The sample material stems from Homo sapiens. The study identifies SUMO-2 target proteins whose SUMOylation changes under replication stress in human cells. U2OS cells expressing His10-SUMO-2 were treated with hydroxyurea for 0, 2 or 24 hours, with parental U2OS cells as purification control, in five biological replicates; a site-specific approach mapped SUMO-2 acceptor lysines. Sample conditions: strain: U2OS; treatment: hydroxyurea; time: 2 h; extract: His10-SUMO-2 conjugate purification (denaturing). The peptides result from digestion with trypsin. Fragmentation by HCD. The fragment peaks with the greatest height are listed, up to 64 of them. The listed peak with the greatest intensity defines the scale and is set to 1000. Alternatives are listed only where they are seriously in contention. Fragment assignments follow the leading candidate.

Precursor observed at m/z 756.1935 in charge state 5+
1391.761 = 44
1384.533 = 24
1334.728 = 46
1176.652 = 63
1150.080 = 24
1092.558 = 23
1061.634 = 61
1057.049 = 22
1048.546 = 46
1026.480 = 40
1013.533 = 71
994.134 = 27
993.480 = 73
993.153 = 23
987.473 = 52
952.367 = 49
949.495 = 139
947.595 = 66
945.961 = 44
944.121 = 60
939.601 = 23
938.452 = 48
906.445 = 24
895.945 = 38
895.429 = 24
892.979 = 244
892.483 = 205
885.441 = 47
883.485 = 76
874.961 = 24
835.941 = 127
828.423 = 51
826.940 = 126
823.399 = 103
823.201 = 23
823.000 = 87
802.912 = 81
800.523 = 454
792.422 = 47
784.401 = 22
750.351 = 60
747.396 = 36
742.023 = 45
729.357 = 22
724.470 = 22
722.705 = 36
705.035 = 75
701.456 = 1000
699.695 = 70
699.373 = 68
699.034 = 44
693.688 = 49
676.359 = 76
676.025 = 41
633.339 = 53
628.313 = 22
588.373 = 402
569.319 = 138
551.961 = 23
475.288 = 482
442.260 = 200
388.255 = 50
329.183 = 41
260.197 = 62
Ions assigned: 260.197 y2 +LK, 388.255 y3 +Q, 475.288 y4 +S, 588.373 y5 +I, 701.456 y6 +L, 800.523 y7 +V, 947.595 y8 +F, 1061.634 y9 +N, 1176.652 y10 +D, 1334.728 y12 +GT, 1391.761 y13 +G, 724.470 b6, 939.601 b8 +SK, 792.422 b15++, 835.941 b16++ +S, 892.483 b17++ +I, 949.495 b18++ +N, 633.339 b18+++, 1013.533 b19++ +Q, 676.025 b19+++, 1057.049 b20++ +S, 705.035 b20+++, 1092.558 b21++ +A, 1150.080 b22++ +D, 944.121 b28+++, 993.153 b29+++ +F, 826.940 b16-H2O++, 883.485 b17-H2O++, 1048.546 b20-NH3++, 329.183 internal-ISQ, 676.359 b19+++ 13C, 892.979 b17++ 13C, 993.480 b29+++ 13C
Plausible peptides:
1. KKPKLESKPSNGDSSSINQSADSGGTDNFVLISQLK 99%
PTMs: none | Theoretical neutral mass: 3775.9228 Da | Share of listed intensity explained: 73% | Source protein: Protein FAM76B (FAM76B, Q5HYJ3)